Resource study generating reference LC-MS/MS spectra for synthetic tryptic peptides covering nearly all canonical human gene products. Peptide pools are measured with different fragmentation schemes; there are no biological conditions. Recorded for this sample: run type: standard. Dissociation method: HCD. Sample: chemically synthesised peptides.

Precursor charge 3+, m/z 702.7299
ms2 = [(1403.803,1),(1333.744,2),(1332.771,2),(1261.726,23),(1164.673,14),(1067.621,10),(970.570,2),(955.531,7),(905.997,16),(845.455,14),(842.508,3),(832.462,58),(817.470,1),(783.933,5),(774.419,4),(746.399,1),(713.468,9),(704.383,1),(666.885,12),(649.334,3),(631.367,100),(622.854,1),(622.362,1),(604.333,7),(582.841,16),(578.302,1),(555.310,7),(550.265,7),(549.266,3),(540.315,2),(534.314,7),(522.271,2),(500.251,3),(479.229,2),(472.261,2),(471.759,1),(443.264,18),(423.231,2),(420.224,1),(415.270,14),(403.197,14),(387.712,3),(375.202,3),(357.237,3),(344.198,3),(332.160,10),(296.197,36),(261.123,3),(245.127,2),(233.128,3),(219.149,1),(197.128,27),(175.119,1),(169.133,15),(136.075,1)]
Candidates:
- PVVFPYAAPPPQEPVKTLR (prob. 0.99)
Chemical formula: C101H156N24O25
Precursor mass error: +0.2 ppm
Matched intensity: 93%
Observed mass: 2105.168 Da
Order not fixed by the main ion series: P1-V2, P14-L18
Annotated peaks: 136.075: immonium Y, 169.133: a2, 175.119: y1, 197.128: b2, 233.128: PY-28 internal, 245.127: FP internal, 261.123: PY internal, 296.197: b3, 332.160: PYA internal, 344.198: VFP internal, 357.237: y6^2, 403.197: PYAA internal, 415.270: a4, 420.224: PPPQ internal, 443.264: b4, 479.229: FPYA internal, 500.251: PYAAP internal, 534.314: y9^2, 540.315: b5, 549.266: PPPQE internal, 582.841: y10^2, 604.333: y16^3, 622.362: y11-18^2, 622.854: y11-17^2, 631.367: y11^2, 666.885: y12^2, 713.468: y6, 774.419: b7, 783.933: y14^2, 832.462: y15^2, 842.508: y7, 845.455: b8, 905.997: y16^2, 955.531: y17^2, 970.570: y8, 1067.621: y9, 1164.673: y10, 1261.726: y11, 1332.771: y12, 1403.803: y13